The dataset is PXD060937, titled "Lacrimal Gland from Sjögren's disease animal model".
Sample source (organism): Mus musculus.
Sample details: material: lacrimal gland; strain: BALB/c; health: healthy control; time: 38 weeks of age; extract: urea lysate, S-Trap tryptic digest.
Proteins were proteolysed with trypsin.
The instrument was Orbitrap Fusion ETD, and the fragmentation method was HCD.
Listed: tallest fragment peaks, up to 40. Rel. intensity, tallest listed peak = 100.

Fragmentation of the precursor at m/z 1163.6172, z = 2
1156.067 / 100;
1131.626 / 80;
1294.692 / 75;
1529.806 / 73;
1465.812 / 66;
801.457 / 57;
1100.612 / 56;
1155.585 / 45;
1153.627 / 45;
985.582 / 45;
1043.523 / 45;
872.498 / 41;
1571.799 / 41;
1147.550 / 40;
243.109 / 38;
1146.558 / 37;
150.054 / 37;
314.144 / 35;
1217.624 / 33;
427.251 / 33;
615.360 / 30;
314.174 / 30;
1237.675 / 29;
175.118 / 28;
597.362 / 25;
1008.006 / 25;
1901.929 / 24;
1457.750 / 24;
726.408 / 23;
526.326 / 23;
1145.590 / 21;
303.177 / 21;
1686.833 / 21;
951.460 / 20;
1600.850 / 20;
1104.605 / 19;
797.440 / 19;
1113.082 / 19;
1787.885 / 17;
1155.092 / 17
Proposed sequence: AELLVAEAPSKPIM[+15.9949]VTVEEQR
Assignment confidence: 90%
Not ruled out: none found
Molecular formula: C101H172N26O34S
Calculated monoisotopic mass: 2325.2250 Da
Error: -2.2 ppm
Explained intensity: 39%
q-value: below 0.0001
Organism: Mus musculus
Measured neutral mass: 2325.220 Da
Order taken from the database: A1-L3, P9-K11, P12-E19
Assigned peaks: precursor-CH4SO^2 at 1131.626, y13 at 1529.806, y13-CH4SO at 1465.812, precursor-NH3^2 iso1 at 1155.585, y10-CH4SO at 1153.627, y10 at 1217.624, b4 at 427.251, b3 at 314.174, y1 at 175.118, b6 at 597.362, b7 at 726.408, b5 at 526.326, y2 at 303.177, y14 at 1600.850, b8 at 797.440, precursor-NH3^2 at 1155.092
Apparently also in the isolation window: NQALNTDNYGHDLASVQALQR (2+, m/z 1164.57): b2 at 243.109, b3 at 314.144, y5 at 615.360, y7 at 801.457, y8 at 872.498, y9 at 985.582, y10 at 1100.612, y11 at 1237.675, y12 at 1294.692, y13 at 1457.750, y14 at 1571.799, y15 at 1686.833, y16 at 1787.885, y17 at 1901.929